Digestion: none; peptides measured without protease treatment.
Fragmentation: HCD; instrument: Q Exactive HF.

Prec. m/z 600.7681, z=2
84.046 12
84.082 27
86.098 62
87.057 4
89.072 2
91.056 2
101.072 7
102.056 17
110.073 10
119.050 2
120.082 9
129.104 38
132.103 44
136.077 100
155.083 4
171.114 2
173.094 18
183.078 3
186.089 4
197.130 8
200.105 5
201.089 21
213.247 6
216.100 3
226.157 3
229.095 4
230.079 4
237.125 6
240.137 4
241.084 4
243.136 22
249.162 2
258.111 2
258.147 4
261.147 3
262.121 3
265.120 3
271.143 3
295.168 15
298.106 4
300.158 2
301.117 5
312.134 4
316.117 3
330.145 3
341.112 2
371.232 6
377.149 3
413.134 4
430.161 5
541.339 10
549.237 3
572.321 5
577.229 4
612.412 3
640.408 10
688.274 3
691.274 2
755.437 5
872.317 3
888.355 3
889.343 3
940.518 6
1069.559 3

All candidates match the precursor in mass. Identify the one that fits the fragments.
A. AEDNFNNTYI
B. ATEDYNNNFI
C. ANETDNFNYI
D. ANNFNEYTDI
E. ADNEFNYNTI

A, which is AEDNFNNTYI. Matches among the b and y ions: 7 for A, 2 for B, 3 for C, 2 for D and 5 for E.

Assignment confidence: firm
Matched peaks: imm(Y) = 136.077 | imm(L/I) = 86.098 | y1 = 132.103 | b2 = 201.089 | a2 = 173.094 | imm(E) = 102.056 | y2 = 295.168 | imm(E-H2O) = 84.046 | imm(F) = 120.082 | int. TY-CO = 237.125 | b4 = 430.161 | b5 = 577.229 | imm(N) = 87.057 | int. DN = 230.079 | int. NN = 229.095 | int. NNT-H2O = 312.134 | b4-NH3 = 413.134 | b3-H2O = 298.106 | b8-NH3 = 889.343 | b3 = 316.117 | int. NNT = 330.145 | int. NF = 262.121 | int. NT = 216.100 | b2-H2O = 183.078 | int. TY = 265.120 | b8-H2O = 888.355 | int. DNF = 377.149 | a5 = 549.237 | b6 = 691.274